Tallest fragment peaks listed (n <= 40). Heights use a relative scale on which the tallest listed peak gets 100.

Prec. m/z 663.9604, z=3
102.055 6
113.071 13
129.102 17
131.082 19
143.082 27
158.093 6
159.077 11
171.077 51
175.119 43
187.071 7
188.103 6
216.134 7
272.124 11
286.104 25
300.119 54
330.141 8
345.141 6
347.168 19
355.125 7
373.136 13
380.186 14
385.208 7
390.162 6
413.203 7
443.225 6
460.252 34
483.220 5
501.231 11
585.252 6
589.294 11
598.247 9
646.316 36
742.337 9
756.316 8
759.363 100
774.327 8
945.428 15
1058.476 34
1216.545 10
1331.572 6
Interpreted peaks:
ion	m/z
y7	759.363
internal P(ox)GE	300.119
internal P(ox)G	171.077
y1	175.119
y6	646.316
y10	1058.476
y4	460.252
internal P(ox)G-CO	143.082
internal P(ox)GD	286.104
a2	131.082
y3	347.168
y9	945.428
y7 2+	380.186
internal P(ox)GDS	373.136
b3	272.124
b2	159.077
y5	589.294
internal P(ox)GDSK	501.231
y12	1216.545
y7-NH3	742.337
b8-H2O	756.316
y3-NH3	330.141
b8	774.327
internal SK	216.134
internal P(ox)GEI	413.203
internal GE	187.071
imm. E	102.055
internal P(ox)GEIGD	585.252
y13	1331.572
y4-NH3	443.225
y1-NH3	158.093
Candidate sequences:
* GTP(ox)GDSKDGTP(ox)GEP(ox)GEIGDR, probability 0.85
Chemical formula: C78H124N24O37
Theoretical neutral mass: 1988.8559 Da
Precursor error: +1.7 ppm
Explained intensity: 89%
Cleavages seen: 12 of 19
Protein's organism: Scylla paramamosain
Stretches of unproven order: G1-T2, G4-K7, G9-T10, G12-E13, G18-D19

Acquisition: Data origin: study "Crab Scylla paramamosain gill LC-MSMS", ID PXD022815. Material from Scylla paramamosain was analysed. Digested with trypsin. Precursors were fragmented using HCD; instrument: Orbitrap Fusion Lumos.